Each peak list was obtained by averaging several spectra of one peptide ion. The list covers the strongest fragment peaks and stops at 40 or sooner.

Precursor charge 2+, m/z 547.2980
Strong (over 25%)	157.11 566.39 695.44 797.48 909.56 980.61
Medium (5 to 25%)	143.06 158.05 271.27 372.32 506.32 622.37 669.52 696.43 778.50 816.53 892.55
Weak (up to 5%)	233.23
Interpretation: LALTEYDLR
Confidence: 99%
Chemical formula: C49H80N12O16
Calculated monoisotopic mass: 1092.5815 Da
Intensity explained: 77%
Bond coverage: 4 of 8
Matched peaks: 157.11: a2+ or y1-H2O+, 271.27: y2-NH3+, 566.39: y4+, 695.44: y5+, 696.43: y5+ isotope, 892.55: y7-NH3+, 909.56: y7+, 980.61: y8+

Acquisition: The sample material stems from Zea mays. Frag. method: HCD. MS2 resolution: low (0.5 m/z tolerance).